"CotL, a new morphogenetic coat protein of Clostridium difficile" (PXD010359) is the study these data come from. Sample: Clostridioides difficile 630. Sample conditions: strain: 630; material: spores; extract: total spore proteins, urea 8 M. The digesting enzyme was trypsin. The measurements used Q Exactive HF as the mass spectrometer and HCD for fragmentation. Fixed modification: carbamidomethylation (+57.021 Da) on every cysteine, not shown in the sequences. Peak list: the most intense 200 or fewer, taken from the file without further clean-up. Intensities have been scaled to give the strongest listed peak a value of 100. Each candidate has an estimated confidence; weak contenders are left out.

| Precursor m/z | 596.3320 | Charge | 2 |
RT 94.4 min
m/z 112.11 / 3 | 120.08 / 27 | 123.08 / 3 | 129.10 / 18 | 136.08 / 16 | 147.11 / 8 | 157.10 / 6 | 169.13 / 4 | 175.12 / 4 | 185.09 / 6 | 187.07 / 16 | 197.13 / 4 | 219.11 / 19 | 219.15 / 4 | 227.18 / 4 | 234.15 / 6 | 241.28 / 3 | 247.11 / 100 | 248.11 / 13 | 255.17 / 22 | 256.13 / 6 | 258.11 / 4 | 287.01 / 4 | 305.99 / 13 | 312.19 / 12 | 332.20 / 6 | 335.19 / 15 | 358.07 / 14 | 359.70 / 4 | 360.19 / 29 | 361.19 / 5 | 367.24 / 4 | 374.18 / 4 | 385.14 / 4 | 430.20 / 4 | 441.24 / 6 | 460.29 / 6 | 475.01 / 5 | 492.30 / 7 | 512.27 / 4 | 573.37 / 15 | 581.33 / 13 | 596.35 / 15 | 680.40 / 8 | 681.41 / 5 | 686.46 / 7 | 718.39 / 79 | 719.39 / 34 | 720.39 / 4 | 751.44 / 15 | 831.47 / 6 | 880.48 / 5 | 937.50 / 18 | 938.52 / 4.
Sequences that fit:
1. (fo)-ILGEAVFVTSK 85%
PTMs: formylation on the N-terminus; Precursor error: -4.4 ppm; Cleavages seen: 8 of 10; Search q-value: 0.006; Protein match: Pyridoxamine 5'-phosphate oxidase family protein (CD630_02790, Q18D22)
Identified fragments: 147.11 [y1+ +K]; 234.15 [y2+ +S]; 335.19 [y3+ +T]; 581.33 [y5+ +FV]; 680.40 [y6+ +V]; 751.44 [y7+ +A]; 880.48 [y8+ +E]; 937.50 [y9+ +G]; 255.17 [b2+ +(fo)-IL]; 312.19 [b3+ +G]; 441.24 [b4+ +E]; 512.27 [b5+ +A]; 129.10 [y1-H2O+]; 227.18 [a2+]; 258.11 [int. GEA]; 120.08 [Imm-F]